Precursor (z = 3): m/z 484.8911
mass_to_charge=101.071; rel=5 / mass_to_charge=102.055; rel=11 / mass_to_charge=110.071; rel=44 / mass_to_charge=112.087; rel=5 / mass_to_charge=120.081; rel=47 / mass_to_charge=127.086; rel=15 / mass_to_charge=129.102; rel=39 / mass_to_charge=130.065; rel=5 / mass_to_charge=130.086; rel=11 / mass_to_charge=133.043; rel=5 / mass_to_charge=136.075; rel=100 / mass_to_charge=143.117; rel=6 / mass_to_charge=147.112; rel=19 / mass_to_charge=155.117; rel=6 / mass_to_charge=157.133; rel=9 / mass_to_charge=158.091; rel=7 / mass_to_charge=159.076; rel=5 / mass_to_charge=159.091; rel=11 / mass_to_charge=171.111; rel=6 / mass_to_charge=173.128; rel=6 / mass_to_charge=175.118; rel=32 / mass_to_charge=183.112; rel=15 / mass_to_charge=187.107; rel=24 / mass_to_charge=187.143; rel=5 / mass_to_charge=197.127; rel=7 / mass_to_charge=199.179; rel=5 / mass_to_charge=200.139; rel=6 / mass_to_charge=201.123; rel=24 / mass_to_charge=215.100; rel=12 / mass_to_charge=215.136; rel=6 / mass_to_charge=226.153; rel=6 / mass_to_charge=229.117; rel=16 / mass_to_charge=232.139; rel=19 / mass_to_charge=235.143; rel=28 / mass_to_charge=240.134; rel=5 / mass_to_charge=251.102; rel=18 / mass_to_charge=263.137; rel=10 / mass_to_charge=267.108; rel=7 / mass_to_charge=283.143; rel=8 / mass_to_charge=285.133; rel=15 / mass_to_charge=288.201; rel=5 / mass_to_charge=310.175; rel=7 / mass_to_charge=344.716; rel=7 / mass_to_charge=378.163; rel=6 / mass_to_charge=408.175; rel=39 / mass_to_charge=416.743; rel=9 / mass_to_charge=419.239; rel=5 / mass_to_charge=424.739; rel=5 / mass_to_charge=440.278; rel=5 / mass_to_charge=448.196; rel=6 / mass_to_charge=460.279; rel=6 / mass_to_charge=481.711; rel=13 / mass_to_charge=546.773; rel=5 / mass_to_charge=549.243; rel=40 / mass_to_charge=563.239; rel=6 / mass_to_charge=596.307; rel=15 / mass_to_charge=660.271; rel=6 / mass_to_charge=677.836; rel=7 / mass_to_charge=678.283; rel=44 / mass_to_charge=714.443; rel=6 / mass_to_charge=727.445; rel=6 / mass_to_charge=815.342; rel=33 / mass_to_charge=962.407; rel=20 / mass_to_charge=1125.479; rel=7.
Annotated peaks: y1 = 175.12 | y2 = 232.14 | y5 = 549.24 | y6 = 678.28 | y7 = 815.34 | y7++ = 408.18 | y8 = 962.41 | y8++ = 481.71 | y9 = 1125.48 | y9++ = 563.24 | b2 = 229.12 | y1-NH3 = 158.09 | y6-H2O = 660.27 | b3-H2O = 310.18 | a2 = 201.12 | int. DV-CO = 187.11 | int. DV = 215.10 | int. VY-CO = 235.14 | int. VY = 263.14 | int. HE = 267.11 | int. FH = 285.13 | int. DVY = 378.16 | int. YFH = 448.20 | E immonium = 102.06 | H immonium = 110.07 | R-NH3 immonium = 112.09 | F immonium = 120.08 | Y immonium = 136.08
Top hit: IDVYFHEGMEGR
ID confidence: 0.99
PTMs: none
Formula: C64H93N17O20S
Calculated monoisotopic mass: 1451.6503 Da
Precursor error: +0.8 ppm
Share of listed intensity explained: 67%
Bonds covered: 8 of 11
Observed mass: 1451.651 Da
Order taken from the database: I1-D2, G8-E10

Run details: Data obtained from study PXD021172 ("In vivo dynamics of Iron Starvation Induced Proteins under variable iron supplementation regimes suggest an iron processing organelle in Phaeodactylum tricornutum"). The sample was taken from Phaeodactylum tricornutum. Sample conditions: material: cells. Protein cleavage by trypsin. For these measurements the instrument was Q Exactive Plus.